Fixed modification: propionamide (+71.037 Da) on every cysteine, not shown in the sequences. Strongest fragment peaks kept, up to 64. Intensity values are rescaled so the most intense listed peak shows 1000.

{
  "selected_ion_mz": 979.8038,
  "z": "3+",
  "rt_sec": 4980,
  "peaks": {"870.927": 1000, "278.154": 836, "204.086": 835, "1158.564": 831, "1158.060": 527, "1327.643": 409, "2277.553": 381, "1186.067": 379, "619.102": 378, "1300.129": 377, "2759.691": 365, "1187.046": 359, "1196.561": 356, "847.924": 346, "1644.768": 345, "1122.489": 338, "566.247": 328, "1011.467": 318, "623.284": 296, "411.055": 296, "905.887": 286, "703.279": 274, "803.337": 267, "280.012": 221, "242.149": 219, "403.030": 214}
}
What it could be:
1. GPEGPQGPPGHQGPPGPDECEILDIIMK picked at isotope +1 - 60%
Measured neutral mass: 2936.390 Da (M+1 peak)
Fragment ions: {"870.927": "y15²⁺", "278.154": "y2", "1186.067": "y22²⁺", "1196.561": "b13", "1122.489": "b12-NH3", "566.247": "b6", "1011.467": "b11", "623.284": "b7"}

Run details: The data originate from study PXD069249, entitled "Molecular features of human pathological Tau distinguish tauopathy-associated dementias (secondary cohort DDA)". Derived from Homo sapiens. Sample conditions: material: brain tissue, Brodmann area 39; extract: sarkosyl-insoluble fraction; clinical group: progressive supranuclear palsy. Digestion: trypsin. The fragmentation method was HCD, and the measurements were made on Q Exactive HF.